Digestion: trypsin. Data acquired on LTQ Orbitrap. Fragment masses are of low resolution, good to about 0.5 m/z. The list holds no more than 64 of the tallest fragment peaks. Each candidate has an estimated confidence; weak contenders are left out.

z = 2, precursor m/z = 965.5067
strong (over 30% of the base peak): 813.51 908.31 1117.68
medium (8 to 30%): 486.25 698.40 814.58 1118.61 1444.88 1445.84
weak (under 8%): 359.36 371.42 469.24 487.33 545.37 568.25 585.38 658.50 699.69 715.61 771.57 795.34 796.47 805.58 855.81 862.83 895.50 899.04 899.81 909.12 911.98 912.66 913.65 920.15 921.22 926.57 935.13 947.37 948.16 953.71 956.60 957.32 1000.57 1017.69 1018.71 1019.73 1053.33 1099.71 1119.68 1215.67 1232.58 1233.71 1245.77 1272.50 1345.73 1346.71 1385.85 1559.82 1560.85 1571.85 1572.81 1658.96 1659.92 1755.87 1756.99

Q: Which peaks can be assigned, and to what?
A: y3 = 359.36, y5 = 545.37, y6 = 658.50, y7 = 771.57, y9 = 1018.71, y10 = 1117.68, y11 = 1232.58, y12 = 1345.73, y13 = 1444.88, y15 = 1658.96, y16++ = 908.31, b3 = 371.42, b4 = 486.25, b5 = 585.38, b6 = 698.40, b7 = 813.51, b8 = 912.66, b11 = 1272.50, b12 = 1385.85, b14 = 1571.85, b16 = 1755.87, y10-H2O = 1099.71, b4-NH3 = 469.24, b7-NH3 = 796.47, prec-H2O++ = 956.60, b4 isotope = 487.33, b7 isotope = 814.58, y9 isotope = 1019.73, y10 isotope = 1118.61, y11 isotope = 1233.71, y12 isotope = 1346.71, y13 isotope = 1445.84, b14 isotope = 1572.81, y15 isotope = 1659.92, b16 isotope = 1756.99

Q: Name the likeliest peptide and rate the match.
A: {"DRVDVIDVSC(+57.02)IIGEAIR": 0.99}

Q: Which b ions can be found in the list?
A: b3, b4, b5, b6, b7, b8, b11, b12, b14 and b16.

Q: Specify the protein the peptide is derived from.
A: Ribose-phosphate pyrophosphokinase 5 (PRS5, Q12265), residues 464 to 480.

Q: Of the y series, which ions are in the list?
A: y3, y5, y6, y7, y9, y10, y11, y12, y13, y15 and y16.